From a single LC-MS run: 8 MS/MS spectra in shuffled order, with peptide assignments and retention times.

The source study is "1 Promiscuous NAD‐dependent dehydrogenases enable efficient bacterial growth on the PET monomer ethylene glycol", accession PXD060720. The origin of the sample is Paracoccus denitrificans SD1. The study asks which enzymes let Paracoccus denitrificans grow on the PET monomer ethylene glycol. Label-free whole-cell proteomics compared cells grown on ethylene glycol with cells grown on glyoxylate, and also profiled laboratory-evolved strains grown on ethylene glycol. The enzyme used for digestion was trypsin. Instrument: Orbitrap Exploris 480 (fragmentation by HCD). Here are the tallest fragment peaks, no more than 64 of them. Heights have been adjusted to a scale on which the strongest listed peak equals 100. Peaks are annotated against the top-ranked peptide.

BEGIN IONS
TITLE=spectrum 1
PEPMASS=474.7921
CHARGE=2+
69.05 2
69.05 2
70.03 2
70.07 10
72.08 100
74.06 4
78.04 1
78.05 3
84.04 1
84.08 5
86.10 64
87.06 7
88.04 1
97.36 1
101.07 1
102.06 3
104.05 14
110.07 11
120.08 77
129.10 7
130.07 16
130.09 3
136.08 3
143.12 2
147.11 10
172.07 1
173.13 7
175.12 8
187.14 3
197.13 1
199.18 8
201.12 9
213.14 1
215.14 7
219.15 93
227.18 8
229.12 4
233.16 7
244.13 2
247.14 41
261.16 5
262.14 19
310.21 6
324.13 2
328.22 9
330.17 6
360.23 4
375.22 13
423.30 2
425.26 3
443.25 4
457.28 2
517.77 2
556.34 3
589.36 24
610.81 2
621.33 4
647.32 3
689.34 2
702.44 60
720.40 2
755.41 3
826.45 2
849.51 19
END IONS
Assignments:
- y1 +K, 147.11
- y2 +D, 262.14
- y3 +L, 375.22
- y5 +IT, 589.36
- y6 +L, 702.44
- y7 +F, 849.51
- y7++, 425.26
- b2 +VF, 247.14
- b3 +L, 360.23
- y1-H2O, 129.10
- y1-NH3, 130.09
- y2-H2O, 244.13
- a2, 219.15
- internal IT-CO, 187.14
- internal IT-H2O, 197.13
- internal LI-CO, 199.18
- internal LD-CO, 201.12
- internal IT, 215.14
- internal LI, 227.18
- internal LD, 229.12
- internal FL-CO, 233.16
- internal FL, 261.16
- internal LIT-H2O, 310.21
- internal LIT, 328.22
- internal TLD, 330.17
- internal ITLD, 443.25
- immonium V, 72.08
- immonium T, 74.06
- immonium K-NH3, 84.08
- immonium L/I, 86.10
- immonium D, 88.04
- immonium F, 120.08
Candidate: VFLITLDK
Reliability: almost certain
RT: 69.9 min

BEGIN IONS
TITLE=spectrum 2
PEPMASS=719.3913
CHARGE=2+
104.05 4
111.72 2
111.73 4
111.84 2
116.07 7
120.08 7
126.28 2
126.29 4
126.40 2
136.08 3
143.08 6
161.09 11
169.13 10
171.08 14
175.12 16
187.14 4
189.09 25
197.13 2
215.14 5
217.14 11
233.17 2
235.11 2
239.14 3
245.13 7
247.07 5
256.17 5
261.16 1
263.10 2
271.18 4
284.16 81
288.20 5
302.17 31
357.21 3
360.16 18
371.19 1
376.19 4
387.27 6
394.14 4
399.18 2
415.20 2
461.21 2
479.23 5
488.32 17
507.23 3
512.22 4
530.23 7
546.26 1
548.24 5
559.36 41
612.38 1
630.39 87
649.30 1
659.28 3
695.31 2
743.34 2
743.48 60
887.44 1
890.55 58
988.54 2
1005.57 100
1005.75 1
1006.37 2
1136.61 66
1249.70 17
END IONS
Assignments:
- y1 +R, 175.12
- y2 +L, 288.20
- y3 +V, 387.27
- y4 +T, 488.32
- y5 +A, 559.36
- y6 +A, 630.39
- y7 +L, 743.48
- y8 +F, 890.55
- y9 +D, 1005.57
- y10 +M, 1136.61
- y11 +L, 1249.70
- b2 +ST, 189.09
- b3 +L, 302.17
- b5 +MD, 548.24
- b6 +F, 695.31
- y2-NH3, 271.18
- y6-H2O, 612.38
- y9-NH3, 988.54
- b2-H2O, 171.08
- b3-H2O, 284.16
- b4-H2O, 415.20
- b5-H2O, 530.23
- a2, 161.09
- internal AA, 143.08
- internal TL-CO, 187.14
- internal TL-H2O, 197.13
- internal TL, 215.14
- internal LM-CO, 217.14
- internal FL-CO, 233.17
- internal DF-CO, 235.11
- internal LM, 245.13
- internal MD, 247.07
- internal LAA, 256.17
- internal FL, 261.16
- internal DF, 263.10
- internal LAAT, 357.21
- internal LMD, 360.16
- internal DFL, 376.19
- internal MDF, 394.14
- internal LMDF, 507.23
- immonium M, 104.05
- immonium F, 120.08
Candidate: STLMDFLAATVLR
Reliability: almost certain
RT: 116.1 min

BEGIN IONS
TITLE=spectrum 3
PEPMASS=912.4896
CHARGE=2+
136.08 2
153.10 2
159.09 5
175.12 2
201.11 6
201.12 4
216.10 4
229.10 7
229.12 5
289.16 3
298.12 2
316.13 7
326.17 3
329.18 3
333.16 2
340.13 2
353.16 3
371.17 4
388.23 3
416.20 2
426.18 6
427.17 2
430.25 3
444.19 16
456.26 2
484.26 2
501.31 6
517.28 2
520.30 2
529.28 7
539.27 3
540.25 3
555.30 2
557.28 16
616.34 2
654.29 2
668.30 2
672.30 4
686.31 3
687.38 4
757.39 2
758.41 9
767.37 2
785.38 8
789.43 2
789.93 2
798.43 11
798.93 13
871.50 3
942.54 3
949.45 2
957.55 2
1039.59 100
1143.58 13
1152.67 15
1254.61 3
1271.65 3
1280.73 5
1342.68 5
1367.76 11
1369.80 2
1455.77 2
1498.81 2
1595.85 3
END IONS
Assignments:
- y1 +R, 175.12
- y3 +GG, 289.16
- y4 +V, 388.23
- y5 +I, 501.31
- y6 +D, 616.34
- y7 +A, 687.38
- y8 +A, 758.41
- y9 +L, 871.50
- y10 +A, 942.54
- y11 +P, 1039.59
- y11++, 520.30
- y12 +L, 1152.67
- y13 +Q, 1280.73
- y14 +S, 1367.76
- y15 +M, 1498.81
- y16 +P, 1595.85
- y16++, 798.43
- b2 +VE, 229.12
- b3 +P, 326.17
- b6 +MSQ, 672.30
- b7 +L, 785.38
- y16-H2O++, 789.43
- y16-NH3++, 789.93
- b6-H2O, 654.29
- b7-H2O, 767.37
- a2, 201.12
- a7, 757.39
- internal PM-CO, 201.11
- internal SQ, 216.10
- internal PM, 229.10
- internal PMS-H2O, 298.12
- internal PMS, 316.13
- internal SQL, 329.18
- internal PMSQ, 444.19
- internal PMSQL, 557.28
- y16++ isotope, 798.93
Candidate: VEPMSQLPALAADIVGGR
Reliability: almost certain
RT: 100.3 min

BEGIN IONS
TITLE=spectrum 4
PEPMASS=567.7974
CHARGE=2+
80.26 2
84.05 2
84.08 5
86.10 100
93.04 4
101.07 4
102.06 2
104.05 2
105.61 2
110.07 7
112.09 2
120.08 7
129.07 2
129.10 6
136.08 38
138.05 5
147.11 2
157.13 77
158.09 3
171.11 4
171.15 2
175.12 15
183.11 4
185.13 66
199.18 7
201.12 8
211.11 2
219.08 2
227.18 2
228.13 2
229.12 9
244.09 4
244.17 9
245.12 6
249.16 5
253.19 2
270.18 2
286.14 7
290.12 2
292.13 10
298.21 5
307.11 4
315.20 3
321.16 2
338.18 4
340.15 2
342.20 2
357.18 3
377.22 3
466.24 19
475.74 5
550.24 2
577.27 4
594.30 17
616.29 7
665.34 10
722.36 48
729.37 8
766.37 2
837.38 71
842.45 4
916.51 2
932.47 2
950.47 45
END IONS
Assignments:
- y1 +R, 175.12
- y2 +Y, 338.18
- y4 +GA, 466.24
- y5 +Q, 594.30
- y6 +A, 665.34
- y7 +G, 722.36
- y8 +D, 837.38
- y9 +L, 950.47
- y9++, 475.74
- b2 +AL, 185.13
- b3 +L, 298.21
- y1-NH3, 158.09
- y2-NH3, 321.16
- y5-NH3, 577.27
- a2, 157.13
- internal GA, 129.07
- internal LL-CO, 199.18
- internal LD-CO, 201.12
- internal LL, 227.18
- internal LD, 229.12
- internal DGA, 244.09
- internal LDG, 286.14
- internal GAY, 292.13
- internal LLD, 342.20
- internal LDGA, 357.18
- immonium Q-NH3, 84.05
- immonium L/I, 86.10
- immonium Q, 101.07
- immonium R-NH3, 112.09
- immonium Y, 136.08
Candidate: ALLDGAQGAYR
Reliability: almost certain
RT: 34.7 min

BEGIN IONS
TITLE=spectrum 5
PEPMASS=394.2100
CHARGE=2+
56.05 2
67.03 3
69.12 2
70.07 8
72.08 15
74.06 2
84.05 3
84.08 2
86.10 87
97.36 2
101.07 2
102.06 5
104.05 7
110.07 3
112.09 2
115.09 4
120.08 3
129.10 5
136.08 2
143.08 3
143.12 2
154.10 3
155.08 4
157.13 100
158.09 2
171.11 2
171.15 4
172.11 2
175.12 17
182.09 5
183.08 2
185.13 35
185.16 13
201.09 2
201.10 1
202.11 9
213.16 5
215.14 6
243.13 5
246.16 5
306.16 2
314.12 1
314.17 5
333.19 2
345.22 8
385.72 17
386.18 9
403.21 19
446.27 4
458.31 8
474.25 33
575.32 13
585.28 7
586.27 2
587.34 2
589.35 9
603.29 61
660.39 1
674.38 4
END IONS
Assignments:
- y1 +R, 175.12
- y2 +M, 306.16
- y3 +P, 403.21
- y4 +A, 474.25
- y5 +E, 603.29
- b2 +AL, 185.13
- b3 +E, 314.17
- y1-NH3, 158.09
- y3-NH3, 386.18
- y5-H2O, 585.28
- a2, 157.13
- internal EA-H2O, 183.08
- internal EA, 201.09
- internal LE-CO, 215.14
- internal LE, 243.13
- immonium P, 70.07
- immonium E-H2O, 84.05
- immonium L/I, 86.10
- immonium E, 102.06
- immonium M, 104.05
- immonium R-NH3, 112.09
Candidate: ALEAPMR
Reliability: almost certain
Likely interfering peptide: QAMLVAR, 2+, precursor 394.73. Ions: y2 246.16, y3 345.22, y4 458.31, y5 589.35, y6 660.39
RT: 23.5 min

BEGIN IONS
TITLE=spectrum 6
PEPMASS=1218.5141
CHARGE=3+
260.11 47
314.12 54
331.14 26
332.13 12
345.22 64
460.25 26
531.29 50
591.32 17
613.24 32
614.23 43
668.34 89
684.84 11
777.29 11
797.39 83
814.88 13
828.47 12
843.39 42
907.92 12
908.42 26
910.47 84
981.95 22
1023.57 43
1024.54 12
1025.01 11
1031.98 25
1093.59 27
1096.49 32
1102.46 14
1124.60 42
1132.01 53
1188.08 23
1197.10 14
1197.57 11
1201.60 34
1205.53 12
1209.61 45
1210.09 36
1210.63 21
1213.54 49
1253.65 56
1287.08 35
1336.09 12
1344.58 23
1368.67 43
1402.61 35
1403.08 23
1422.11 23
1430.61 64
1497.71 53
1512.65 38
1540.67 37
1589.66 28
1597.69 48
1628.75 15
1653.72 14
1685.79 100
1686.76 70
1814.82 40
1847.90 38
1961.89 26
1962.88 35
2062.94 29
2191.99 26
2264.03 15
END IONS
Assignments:
- y3 +AVR, 345.22
- y4 +D, 460.25
- y5 +A, 531.29
- y6 +H, 668.34
- y7 +E, 797.39
- y8 +L, 910.47
- y9 +L, 1023.57
- y10 +T, 1124.60
- y11 +E, 1253.65
- y12 +D, 1368.67
- y12++, 684.84
- y13 +E, 1497.71
- y14 +M, 1628.75
- y14++, 814.88
- y15 +G, 1685.79
- y15++, 843.39
- y16 +E, 1814.82
- y16++, 907.92
- y17 +F, 1961.89
- y18 +T, 2062.94
- y18++, 1031.98
- y19 +E, 2191.99
- y19++, 1096.49
- y20++ +A, 1132.01
- y21++ +Y, 1213.54
- y22++ +F, 1287.08
- y23++ +D, 1344.58
- y25++ +GD, 1430.61
- y27++ +GY, 1540.67
- y28++ +N, 1597.69
- b3 +EAM, 332.13
- y23-NH3++, 1336.09
- y25-NH3++, 1422.11
- b3-H2O, 314.12
- b6-H2O, 613.24
- b6-NH3, 614.23
- b7-NH3, 777.29
- internal MQ, 260.11
- internal AMQ, 331.14
- y16++ isotope, 908.42
- y17 isotope, 1962.88
Candidate: EAMQNGYGDDFYAETFEGMEDETLLEHADAVR
Reliability: almost certain
RT: 94.8 min

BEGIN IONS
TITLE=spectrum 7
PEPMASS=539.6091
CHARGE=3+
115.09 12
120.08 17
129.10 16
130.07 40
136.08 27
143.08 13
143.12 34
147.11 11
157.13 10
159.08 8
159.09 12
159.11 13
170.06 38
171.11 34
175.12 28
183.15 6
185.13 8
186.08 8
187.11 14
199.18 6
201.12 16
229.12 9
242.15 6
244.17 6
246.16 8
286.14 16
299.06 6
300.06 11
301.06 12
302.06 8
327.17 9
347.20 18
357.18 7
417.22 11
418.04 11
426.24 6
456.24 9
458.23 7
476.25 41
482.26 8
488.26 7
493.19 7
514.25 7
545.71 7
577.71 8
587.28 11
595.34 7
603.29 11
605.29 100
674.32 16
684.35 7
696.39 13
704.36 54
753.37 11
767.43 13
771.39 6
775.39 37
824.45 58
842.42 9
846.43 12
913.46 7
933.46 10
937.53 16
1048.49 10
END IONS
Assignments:
- y1 +R, 175.12
- y2 +A, 246.16
- y3 +T, 347.20
- y4 +E, 476.25
- y5 +E, 605.29
- y6 +V, 704.36
- y7 +A, 775.39
- y8 +A, 846.43
- y9 +S, 933.46
- y10 +D, 1048.49
- b2 +VA, 171.11
- b5 +LGD, 456.24
- b7 +ID, 684.35
- b8 +S, 771.39
- b9 +A, 842.42
- b10 +A, 913.46
- y4-H2O, 458.23
- y5-H2O, 587.28
- b8-H2O, 753.37
- a2, 143.12
- internal AL-CO, 157.13
- internal SA, 159.08
- internal AL, 185.13
- internal DI-CO, 201.12
- internal DI, 229.12
- internal ALG, 242.15
- internal LGD, 286.14
- internal ALGD, 357.18
Candidate: VALGDIDSAAVEETAR
Reliability: almost certain
Likely interfering peptide: AALGATLFTSK, 2+, precursor 540.31. Ions: b2 143.08, y1 147.11, y4 482.26, y5 595.34, y6 696.39, y7 767.43, y8 824.45, y9 937.53
RT: 55.2 min

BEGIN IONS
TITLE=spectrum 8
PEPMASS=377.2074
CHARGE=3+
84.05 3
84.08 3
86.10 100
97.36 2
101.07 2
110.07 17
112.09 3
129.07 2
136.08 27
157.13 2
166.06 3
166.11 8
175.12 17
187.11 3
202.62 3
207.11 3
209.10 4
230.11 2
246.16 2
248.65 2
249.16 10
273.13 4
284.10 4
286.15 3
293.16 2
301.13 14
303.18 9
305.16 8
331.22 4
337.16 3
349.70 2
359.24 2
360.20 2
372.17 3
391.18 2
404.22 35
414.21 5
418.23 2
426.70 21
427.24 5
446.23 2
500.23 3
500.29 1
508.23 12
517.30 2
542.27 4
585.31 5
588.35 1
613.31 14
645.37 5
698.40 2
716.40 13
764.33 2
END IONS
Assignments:
- y1 +R, 175.12
- y2 +Q, 303.18
- y3 +T, 404.22
- y3++, 202.62
- y4 +I, 517.30
- y5 +A, 588.35
- y6 +G, 645.37
- y7 +A, 716.40
- y8++ +H, 427.24
- b3 +IYH, 414.21
- b5 +AG, 542.27
- b6 +A, 613.31
- y2-NH3, 286.15
- y4-NH3, 500.29
- y7-H2O, 698.40
- y7-H2O++, 349.70
- y8-H2O++, 418.23
- a2, 249.16
- a6, 585.31
- internal AG, 129.07
- internal HA, 209.10
- internal TQ, 230.11
- internal YH-CO, 273.13
- internal YH, 301.13
- internal HAGA, 337.16
- internal YHA, 372.17
- immonium Q-NH3, 84.05
- immonium L/I, 86.10
- immonium Q, 101.07
- immonium H, 110.07
- immonium R-NH3, 112.09
- immonium Y, 136.08
Candidate: IYHAGAITQR
Reliability: almost certain
RT: 17.3 min